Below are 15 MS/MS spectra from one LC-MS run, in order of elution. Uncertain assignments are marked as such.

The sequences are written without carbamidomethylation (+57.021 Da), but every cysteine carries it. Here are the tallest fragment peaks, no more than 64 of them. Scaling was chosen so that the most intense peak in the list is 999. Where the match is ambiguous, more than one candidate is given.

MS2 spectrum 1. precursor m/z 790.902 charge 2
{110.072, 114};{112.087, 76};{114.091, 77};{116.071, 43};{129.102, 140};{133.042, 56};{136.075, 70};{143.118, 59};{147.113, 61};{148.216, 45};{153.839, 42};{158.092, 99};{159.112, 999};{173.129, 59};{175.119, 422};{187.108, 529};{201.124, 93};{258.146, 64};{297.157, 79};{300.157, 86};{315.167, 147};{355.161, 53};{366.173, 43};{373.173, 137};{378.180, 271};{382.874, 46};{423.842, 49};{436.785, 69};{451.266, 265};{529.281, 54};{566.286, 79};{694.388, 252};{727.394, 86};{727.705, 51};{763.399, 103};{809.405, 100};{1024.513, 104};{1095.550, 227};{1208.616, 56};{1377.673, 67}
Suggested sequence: SVADLANTN[Deamidated]KDYLR
P(correct): 95%
Not ruled out: SVADLAN[Deamidated]TNKDYLR, 5%
Peaks accounted for for the leading candidate: 175.119 -> y1 +R, 451.266 -> y3 +YL, 566.286 -> y4 +D, 694.388 -> y5 +K, 809.405 -> y6 +N[Deamidated], 1024.513 -> y8 +NT, 1095.550 -> y9 +A, 1208.616 -> y10 +L, 187.108 -> b2 +SV, 258.146 -> b3 +A, 373.173 -> b4 +D, 158.092 -> y1-NH3, 1377.673 -> y12-NH3, 355.161 -> b4-H2O, 159.112 -> a2, 300.157 -> internal ADL, 112.087 -> R-NH3 immonium, 136.075 -> Y immonium

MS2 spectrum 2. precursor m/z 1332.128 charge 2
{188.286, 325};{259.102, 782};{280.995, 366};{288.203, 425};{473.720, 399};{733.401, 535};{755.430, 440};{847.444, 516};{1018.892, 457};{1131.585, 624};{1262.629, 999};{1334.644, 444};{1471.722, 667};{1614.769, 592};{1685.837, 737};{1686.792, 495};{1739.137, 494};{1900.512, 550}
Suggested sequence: SGNVSTSSEQAGSHAMGQVNPNAYLR isolated at M+1
P(correct): 90%
Not ruled out: none
Peaks accounted for: 288.203 -> y2 +LR, 733.401 -> y6, 847.444 -> y7 +N, 1131.585 -> y10 +GQV, 1262.629 -> y11 +M, 1614.769 -> y15, 1685.837 -> y16 +A, 259.102 -> b3 +SGN

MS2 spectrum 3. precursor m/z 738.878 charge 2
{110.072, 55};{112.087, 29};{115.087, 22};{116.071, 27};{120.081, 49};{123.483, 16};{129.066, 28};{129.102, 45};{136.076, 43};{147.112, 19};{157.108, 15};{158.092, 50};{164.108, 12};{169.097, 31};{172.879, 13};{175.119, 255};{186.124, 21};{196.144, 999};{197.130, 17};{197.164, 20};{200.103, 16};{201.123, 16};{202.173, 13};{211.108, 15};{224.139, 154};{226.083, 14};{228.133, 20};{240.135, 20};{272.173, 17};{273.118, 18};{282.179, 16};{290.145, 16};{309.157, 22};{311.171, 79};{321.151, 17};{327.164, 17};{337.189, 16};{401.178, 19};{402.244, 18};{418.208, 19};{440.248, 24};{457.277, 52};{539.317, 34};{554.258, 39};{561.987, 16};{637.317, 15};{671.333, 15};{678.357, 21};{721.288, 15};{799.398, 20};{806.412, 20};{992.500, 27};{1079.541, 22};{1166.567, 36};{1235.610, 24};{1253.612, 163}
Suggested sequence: no confident match

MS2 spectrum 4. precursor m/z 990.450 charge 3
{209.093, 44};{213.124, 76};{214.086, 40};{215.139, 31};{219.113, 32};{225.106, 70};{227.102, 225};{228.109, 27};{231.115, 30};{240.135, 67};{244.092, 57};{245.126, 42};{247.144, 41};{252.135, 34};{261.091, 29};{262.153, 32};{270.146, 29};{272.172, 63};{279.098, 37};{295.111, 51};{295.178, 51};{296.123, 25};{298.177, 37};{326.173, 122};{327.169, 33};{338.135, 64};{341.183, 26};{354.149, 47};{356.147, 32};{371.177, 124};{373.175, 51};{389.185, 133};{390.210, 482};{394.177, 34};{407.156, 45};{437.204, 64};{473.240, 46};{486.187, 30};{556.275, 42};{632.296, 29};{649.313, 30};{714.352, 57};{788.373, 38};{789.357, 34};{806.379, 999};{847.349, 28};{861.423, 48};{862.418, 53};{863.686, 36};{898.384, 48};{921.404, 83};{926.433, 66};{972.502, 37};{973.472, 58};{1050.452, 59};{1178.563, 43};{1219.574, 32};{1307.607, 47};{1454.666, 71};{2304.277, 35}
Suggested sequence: KMEPEVFM[Oxidation]YDQVFEKEDPGFDGASR isolated at M+2
P(correct): 85%
Not ruled out: none
Peaks accounted for: 262.153 -> y2 +SR, 390.210 -> y4 +GA, 806.379 -> y8, 921.404 -> y9 +D, 1050.452 -> y10 +E, 1178.563 -> y11 +K, 1307.607 -> y12 +E, 1454.666 -> y13 +F, 389.185 -> b3 +KME, 714.352 -> b6 +PEV, 861.423 -> b7 +F, 245.126 -> y2-NH3, 788.373 -> y8-H2O, 789.357 -> y8-NH3, 371.177 -> b3-H2O, 209.093 -> internal EP-H2O, 227.102 -> internal EP, 244.092 -> internal DQ, 247.144 -> internal VF, 261.091 -> internal ME, 279.098 -> internal YD, 295.111 -> internal FM[Oxidation], 326.173 -> internal PEV, 338.135 -> internal EPE-H2O, 356.147 -> internal EPE, 373.175 -> internal KED, 407.156 -> internal YDQ, 473.240 -> internal PEVF

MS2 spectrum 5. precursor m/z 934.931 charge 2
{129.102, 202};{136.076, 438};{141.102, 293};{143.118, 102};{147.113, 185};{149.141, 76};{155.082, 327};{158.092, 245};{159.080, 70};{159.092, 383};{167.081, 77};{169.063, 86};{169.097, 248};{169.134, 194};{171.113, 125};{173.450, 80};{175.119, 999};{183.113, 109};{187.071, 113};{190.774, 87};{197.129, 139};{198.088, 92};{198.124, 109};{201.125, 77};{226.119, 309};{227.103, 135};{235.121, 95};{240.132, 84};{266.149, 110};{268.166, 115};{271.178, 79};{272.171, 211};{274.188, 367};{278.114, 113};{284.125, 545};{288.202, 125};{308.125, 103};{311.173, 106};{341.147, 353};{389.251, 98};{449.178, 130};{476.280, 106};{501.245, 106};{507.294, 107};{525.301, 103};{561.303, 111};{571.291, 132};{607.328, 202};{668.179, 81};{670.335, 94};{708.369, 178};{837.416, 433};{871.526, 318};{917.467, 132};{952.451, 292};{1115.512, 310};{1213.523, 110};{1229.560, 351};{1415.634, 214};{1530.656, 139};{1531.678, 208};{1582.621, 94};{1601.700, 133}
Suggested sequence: IGPADWNYDETMSTLR
P(correct): 99%
Not ruled out: none
Peaks accounted for: 175.119 -> y1 +R, 288.202 -> y2 +L, 389.251 -> y3 +T, 476.280 -> y4 +S, 607.328 -> y5 +M, 708.369 -> y6 +T, 837.416 -> y7 +E, 952.451 -> y8 +D, 1115.512 -> y9 +Y, 1229.560 -> y10 +N, 1415.634 -> y11 +W, 1530.656 -> y12 +D, 1601.700 -> y13 +A, 171.113 -> b2 +IG, 268.166 -> b3 +P, 158.092 -> y1-NH3, 271.178 -> y2-NH3, 143.118 -> a2, 141.102 -> internal PA-CO, 155.082 -> internal GP, 169.097 -> internal PA, 187.071 -> internal AD, 226.119 -> internal GPA, 278.114 -> internal NY, 284.125 -> internal PAD, 341.147 -> internal GPAD, 136.076 -> Y immonium, 159.092 -> W immonium

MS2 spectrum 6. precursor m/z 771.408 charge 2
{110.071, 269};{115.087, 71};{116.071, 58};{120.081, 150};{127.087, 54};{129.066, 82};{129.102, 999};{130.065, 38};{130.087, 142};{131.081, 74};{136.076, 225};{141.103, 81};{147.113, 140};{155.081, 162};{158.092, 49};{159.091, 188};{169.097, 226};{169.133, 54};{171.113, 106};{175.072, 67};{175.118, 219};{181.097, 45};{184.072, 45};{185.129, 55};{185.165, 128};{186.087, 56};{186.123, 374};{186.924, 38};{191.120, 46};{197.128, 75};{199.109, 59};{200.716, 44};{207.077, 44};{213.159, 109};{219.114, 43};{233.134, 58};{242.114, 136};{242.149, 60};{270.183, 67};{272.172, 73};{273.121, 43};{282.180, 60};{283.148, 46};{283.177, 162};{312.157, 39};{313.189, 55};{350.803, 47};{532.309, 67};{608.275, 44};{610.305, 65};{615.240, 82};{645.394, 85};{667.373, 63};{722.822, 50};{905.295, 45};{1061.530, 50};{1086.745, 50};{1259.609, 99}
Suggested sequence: PGKPTWDDLANSLK
P(correct): 90%
Not ruled out: none
Peaks accounted for: 147.113 -> y1 +K, 532.309 -> y5, 645.394 -> y6 +L, 1061.530 -> y9 +WDD, 155.081 -> b2 +PG, 283.177 -> b3 +K, 129.102 -> y1-H2O, 130.087 -> y1-NH3, 127.087 -> a2, 159.091 -> W immonium

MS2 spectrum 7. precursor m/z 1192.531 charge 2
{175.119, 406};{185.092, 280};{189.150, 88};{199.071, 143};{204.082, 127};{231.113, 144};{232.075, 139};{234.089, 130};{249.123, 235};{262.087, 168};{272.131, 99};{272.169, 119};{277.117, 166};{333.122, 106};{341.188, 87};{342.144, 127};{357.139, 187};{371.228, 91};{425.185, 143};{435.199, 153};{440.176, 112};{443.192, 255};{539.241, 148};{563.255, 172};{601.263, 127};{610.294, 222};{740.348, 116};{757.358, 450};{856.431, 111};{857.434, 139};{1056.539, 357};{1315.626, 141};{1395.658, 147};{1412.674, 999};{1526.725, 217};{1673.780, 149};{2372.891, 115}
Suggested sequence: EFTTCAFNPSGDTVVFGTYNR isolated at M+1
P(correct): 98%
Not ruled out: none
Peaks accounted for: 175.119 -> y1 +R, 610.294 -> y5, 757.358 -> y6 +F, 856.431 -> y7 +V, 1056.539 -> y9 +TV, 1315.626 -> y12 +SGD, 1412.674 -> y13 +P, 1526.725 -> y14 +N, 1673.780 -> y15 +F, 277.117 -> b2 +EF, 272.131 -> y2-NH3, 435.199 -> y3-NH3, 1395.658 -> y13-NH3, 249.123 -> a2, 185.092 -> internal PS, 232.075 -> internal CA, 234.089 -> internal TC-CO, 262.087 -> internal TC, 333.122 -> internal TCA, 357.139 -> internal PSGD, 857.434 -> y7 13C

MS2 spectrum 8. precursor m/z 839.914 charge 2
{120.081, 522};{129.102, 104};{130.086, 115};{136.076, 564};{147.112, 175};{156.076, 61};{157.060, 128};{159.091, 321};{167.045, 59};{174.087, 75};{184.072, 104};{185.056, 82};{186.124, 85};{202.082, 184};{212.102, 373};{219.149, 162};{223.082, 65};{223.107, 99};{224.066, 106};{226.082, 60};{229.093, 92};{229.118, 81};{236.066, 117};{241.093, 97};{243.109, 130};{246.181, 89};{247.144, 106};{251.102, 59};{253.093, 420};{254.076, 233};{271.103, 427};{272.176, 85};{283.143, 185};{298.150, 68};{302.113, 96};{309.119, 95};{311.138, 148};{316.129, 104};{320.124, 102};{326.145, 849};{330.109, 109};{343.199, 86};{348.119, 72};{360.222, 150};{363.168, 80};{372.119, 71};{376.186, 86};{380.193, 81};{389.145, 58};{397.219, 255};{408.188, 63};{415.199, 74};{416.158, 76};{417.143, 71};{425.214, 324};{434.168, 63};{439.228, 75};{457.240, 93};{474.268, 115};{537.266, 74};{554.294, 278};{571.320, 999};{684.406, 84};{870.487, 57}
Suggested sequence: NSS[Dehydrated]YFVEWIPNNVK
P(correct): 85%
Not ruled out: none
Peaks accounted for: 147.112 -> y1 +K, 246.181 -> y2 +V, 360.222 -> y3 +N, 474.268 -> y4 +N, 571.320 -> y5 +P, 684.406 -> y6 +I, 870.487 -> y7 +W, 202.082 -> b2 +NS, 271.103 -> b3 +S[Dehydrated], 434.168 -> b4 +Y, 129.102 -> y1-H2O, 130.086 -> y1-NH3, 343.199 -> y3-NH3, 457.240 -> y4-NH3, 554.294 -> y5-NH3, 184.072 -> b2-H2O, 185.056 -> b2-NH3, 253.093 -> b3-H2O, 254.076 -> b3-NH3, 416.158 -> b4-H2O, 417.143 -> b4-NH3, 174.087 -> a2, 243.109 -> a3, 157.060 -> internal SS[Dehydrated], 212.102 -> internal PN, 219.149 -> internal FV-CO, 229.093 -> internal NN, 229.118 -> internal VE, 247.144 -> internal FV, 283.143 -> internal YF-CO, 302.113 -> internal SS[Dehydrated]Y-H2O, 311.138 -> internal YF, 316.129 -> internal EW, 320.124 -> internal SS[Dehydrated]Y, 326.145 -> internal PNN, 376.186 -> internal FVE, 415.199 -> internal VEW, 425.214 -> internal PNNV, 439.228 -> internal IPNN, 120.081 -> F immonium, 136.076 -> Y immonium, 159.091 -> W immonium

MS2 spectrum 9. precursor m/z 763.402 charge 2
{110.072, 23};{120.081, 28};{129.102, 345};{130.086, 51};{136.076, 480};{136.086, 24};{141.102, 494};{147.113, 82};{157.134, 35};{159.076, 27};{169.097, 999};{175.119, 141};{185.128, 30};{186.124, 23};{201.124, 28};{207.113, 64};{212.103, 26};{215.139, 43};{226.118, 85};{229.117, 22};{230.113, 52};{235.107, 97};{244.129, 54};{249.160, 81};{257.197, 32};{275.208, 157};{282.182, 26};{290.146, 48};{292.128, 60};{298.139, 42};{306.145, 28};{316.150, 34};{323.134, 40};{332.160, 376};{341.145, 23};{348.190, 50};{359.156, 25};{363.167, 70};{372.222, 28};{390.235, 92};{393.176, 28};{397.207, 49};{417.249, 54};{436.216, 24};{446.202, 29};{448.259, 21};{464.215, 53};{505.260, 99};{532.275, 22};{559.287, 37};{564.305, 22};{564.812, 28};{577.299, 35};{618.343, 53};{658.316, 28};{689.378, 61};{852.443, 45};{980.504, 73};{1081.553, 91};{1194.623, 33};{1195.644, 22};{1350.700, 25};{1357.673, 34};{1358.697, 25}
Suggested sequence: PAYLTGAYAIDDKK
P(correct): 99%
Not ruled out: none
Peaks accounted for: 147.113 -> y1 +K, 275.208 -> y2 +K, 390.235 -> y3 +D, 505.260 -> y4 +D, 618.343 -> y5 +I, 689.378 -> y6 +A, 852.443 -> y7 +Y, 980.504 -> y9 +GA, 1081.553 -> y10 +T, 1194.623 -> y11 +L, 169.097 -> b2 +PA, 332.160 -> b3 +Y, 129.102 -> y1-H2O, 130.086 -> y1-NH3, 257.197 -> y2-H2O, 372.222 -> y3-H2O, 532.275 -> y10-H2O^2+, 141.102 -> a2, 157.134 -> internal AI-CO, 159.076 -> internal TG, 185.128 -> internal AI, 201.124 -> internal ID-CO, 207.113 -> internal AY-CO, 212.103 -> internal TGA-H2O, 215.139 -> internal LT, 229.117 -> internal ID, 230.113 -> internal TGA, 235.107 -> internal AY, 244.129 -> internal DK, 292.128 -> internal GAY, 306.145 -> internal AYA, 348.190 -> internal AYL, 359.156 -> internal DDK, 363.167 -> internal GAYA, 393.176 -> internal TGAY, 136.076 -> Y immonium

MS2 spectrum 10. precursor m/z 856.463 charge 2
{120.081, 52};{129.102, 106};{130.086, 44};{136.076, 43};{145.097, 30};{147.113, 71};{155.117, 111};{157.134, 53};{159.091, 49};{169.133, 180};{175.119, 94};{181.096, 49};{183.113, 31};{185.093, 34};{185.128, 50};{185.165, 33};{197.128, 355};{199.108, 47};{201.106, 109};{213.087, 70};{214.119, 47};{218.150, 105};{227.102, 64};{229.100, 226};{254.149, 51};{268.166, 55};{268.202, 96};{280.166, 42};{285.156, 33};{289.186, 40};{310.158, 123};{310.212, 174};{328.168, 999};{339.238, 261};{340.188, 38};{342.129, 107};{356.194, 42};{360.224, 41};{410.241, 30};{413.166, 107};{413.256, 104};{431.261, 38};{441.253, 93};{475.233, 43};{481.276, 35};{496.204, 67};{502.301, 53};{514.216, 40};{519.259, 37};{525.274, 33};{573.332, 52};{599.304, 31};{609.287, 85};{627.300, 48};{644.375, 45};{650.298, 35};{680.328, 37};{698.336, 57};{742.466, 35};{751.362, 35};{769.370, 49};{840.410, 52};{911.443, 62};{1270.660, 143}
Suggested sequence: MPVIPDEATLAAAAAAAK isolated at M+1
P(correct): 99%
Not ruled out: none
Peaks accounted for: 147.113 -> y1 +K, 218.150 -> y2 +A, 289.186 -> y3 +A, 360.224 -> y4 +A, 431.261 -> y5 +A, 502.301 -> y6 +A, 573.332 -> y7 +A, 644.375 -> y8 +A, 1270.660 -> y14, 229.100 -> b2 +MP, 328.168 -> b3 +V, 441.253 -> b4 +I, 129.102 -> y1-H2O, 130.086 -> y1-NH3, 310.158 -> b3-H2O, 201.106 -> a2, 413.256 -> a4, 214.119 -> internal AAA, 285.156 -> internal AAAA, 310.212 -> internal PVI, 342.129 -> internal PDE, 413.166 -> internal PDEA, 514.216 -> internal PDEAT, 627.300 -> internal PDEATL

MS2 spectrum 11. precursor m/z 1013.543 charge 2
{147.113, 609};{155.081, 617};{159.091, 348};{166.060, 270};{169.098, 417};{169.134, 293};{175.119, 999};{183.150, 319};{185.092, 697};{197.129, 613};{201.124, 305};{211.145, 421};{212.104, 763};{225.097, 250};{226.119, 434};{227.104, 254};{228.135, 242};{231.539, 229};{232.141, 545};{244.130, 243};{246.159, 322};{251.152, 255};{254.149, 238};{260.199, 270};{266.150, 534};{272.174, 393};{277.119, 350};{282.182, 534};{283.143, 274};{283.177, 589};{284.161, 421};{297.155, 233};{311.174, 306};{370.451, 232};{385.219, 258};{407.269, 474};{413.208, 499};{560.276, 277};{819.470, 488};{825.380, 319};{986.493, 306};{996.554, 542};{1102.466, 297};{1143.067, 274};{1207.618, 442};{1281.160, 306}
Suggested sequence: GPGVYDVHSPVVPSVEFIK
P(correct): 85%
Not ruled out: none
Peaks accounted for: 147.113 -> y1 +K, 260.199 -> y2 +I, 407.269 -> y3 +F, 819.470 -> y7, 155.081 -> b2 +GP, 212.104 -> b3 +G, 311.174 -> b4 +V, 825.380 -> b8, 1207.618 -> b12, 283.177 -> a4, 254.149 -> internal PGV, 266.150 -> internal SPV-H2O, 284.161 -> internal SPV, 413.208 -> internal PSVE, 560.276 -> internal PSVEF

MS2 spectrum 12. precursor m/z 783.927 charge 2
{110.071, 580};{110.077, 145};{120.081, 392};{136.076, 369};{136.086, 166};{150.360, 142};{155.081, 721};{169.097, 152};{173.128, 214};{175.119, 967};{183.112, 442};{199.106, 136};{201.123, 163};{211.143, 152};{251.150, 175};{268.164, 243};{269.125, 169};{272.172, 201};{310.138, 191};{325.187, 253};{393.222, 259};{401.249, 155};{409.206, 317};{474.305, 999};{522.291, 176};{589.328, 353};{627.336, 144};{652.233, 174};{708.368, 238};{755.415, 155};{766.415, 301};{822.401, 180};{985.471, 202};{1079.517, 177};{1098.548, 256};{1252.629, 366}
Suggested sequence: VTLPGLYNSLDAFR isolated at M+1
P(correct): 99%
Not ruled out: none
Peaks accounted for: 175.119 -> y1 +R, 393.222 -> y3 +AF, 708.368 -> y6 +SLD, 822.401 -> y7 +N, 985.471 -> y8 +Y, 1098.548 -> y9 +L, 1252.629 -> y11 +PG, 201.123 -> b2 +VT, 183.112 -> b2-H2O, 173.128 -> a2, 268.164 -> internal LPG, 120.081 -> F immonium, 136.076 -> Y immonium

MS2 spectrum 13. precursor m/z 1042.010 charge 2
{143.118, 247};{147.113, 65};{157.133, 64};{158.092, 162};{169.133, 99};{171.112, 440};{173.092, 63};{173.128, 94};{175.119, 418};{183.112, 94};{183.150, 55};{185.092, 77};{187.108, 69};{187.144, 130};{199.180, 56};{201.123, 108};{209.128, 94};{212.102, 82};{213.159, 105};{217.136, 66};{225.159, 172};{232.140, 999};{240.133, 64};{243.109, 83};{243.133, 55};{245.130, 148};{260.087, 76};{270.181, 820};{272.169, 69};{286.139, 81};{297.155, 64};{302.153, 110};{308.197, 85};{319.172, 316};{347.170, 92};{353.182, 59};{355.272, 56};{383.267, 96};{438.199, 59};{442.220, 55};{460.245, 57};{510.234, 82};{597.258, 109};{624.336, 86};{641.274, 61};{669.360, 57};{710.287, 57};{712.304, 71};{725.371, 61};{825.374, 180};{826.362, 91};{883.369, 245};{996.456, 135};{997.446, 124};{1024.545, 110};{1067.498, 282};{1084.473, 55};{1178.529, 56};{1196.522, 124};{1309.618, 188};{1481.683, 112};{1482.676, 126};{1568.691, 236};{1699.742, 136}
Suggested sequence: GLVLMSGDLEALGNAMYDGR isolated at M+1
P(correct): 99%
Not ruled out: none
Peaks accounted for: 175.119 -> y1 +R, 232.140 -> y2 +G, 347.170 -> y3 +D, 510.234 -> y4 +Y, 641.274 -> y5 +M, 712.304 -> y6 +A, 826.362 -> y7 +N, 883.369 -> y8 +G, 996.456 -> y9 +L, 1067.498 -> y10 +A, 1196.522 -> y11 +E, 1309.618 -> y12 +L, 1481.683 -> y14 +GD, 1568.691 -> y15 +S, 1699.742 -> y16 +M, 171.112 -> b2 +GL, 270.181 -> b3 +V, 383.267 -> b4 +L, 158.092 -> y1-NH3, 1178.529 -> y11-H2O, 143.118 -> a2, 355.272 -> a4, 213.159 -> internal LV, 217.136 -> internal LM-CO, 243.109 -> internal GNA, 243.133 -> internal LE, 245.130 -> internal LM, 260.087 -> internal SGD, 286.139 -> internal GDL, 1482.676 -> y14 13C

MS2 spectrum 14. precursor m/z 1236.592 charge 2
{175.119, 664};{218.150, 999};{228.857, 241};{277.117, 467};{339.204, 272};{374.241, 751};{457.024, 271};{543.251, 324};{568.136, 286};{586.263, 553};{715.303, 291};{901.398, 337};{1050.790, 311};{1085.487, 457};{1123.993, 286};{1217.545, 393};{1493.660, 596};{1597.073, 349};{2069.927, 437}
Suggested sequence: RGEAGDEWLAMFEYEQALGVAK isolated at M+2
P(correct): 55%
Not ruled out: none
Peaks accounted for: 218.150 -> y2 +AK, 374.241 -> y4 +GV, 586.263 -> b6, 715.303 -> b7 +E, 1085.487 -> b10 +WLA

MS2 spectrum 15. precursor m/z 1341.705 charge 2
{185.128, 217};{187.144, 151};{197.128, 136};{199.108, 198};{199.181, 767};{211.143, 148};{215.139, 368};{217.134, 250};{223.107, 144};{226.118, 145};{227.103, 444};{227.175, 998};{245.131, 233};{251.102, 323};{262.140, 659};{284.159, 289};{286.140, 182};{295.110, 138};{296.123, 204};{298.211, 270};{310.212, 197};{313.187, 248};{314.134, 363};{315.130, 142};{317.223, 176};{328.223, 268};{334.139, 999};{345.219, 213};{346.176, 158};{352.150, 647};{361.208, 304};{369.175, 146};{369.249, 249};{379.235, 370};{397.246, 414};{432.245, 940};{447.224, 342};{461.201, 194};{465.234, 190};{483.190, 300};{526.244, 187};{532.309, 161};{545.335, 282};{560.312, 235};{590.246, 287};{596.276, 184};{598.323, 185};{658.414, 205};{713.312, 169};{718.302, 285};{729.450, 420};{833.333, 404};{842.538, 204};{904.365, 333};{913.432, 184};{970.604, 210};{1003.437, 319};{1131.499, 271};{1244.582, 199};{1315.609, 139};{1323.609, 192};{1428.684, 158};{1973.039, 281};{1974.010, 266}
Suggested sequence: IITSYMPESFEQDAVQIALIAVDK isolated at M+1
P(correct): 85%
Not ruled out: none
Peaks accounted for: 262.140 -> y2 +DK, 361.208 -> y3 +V, 432.245 -> y4 +A, 545.335 -> y5 +I, 658.414 -> y6 +L, 729.450 -> y7 +A, 842.538 -> y8 +I, 970.604 -> y9 +Q, 1973.039 -> y18, 227.175 -> b2 +II, 328.223 -> b3 +T, 310.212 -> b3-H2O, 397.246 -> b4-H2O, 560.312 -> b5-H2O, 199.181 -> a2, 286.140 -> internal DAV, 296.123 -> internal PES-H2O, 298.211 -> internal IAL, 313.187 -> internal QIA, 314.134 -> internal PES, 315.130 -> internal QDA, 334.139 -> internal TSY-H2O, 352.150 -> internal TSY, 369.249 -> internal ALIA, 461.201 -> internal PESF, 465.234 -> internal ITSY, 483.190 -> internal TSYM, 590.246 -> internal PESFE, 718.302 -> internal PESFEQ

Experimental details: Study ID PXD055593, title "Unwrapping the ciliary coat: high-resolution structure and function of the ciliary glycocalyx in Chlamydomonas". Organism(s): Chlamydomonas reinhardtii. Recorded for this sample: strain: M32; genotype: wild type; material: isolated cilia. Protease for the digest: trypsin. Run on Q Exactive HF, fragmented with HCD.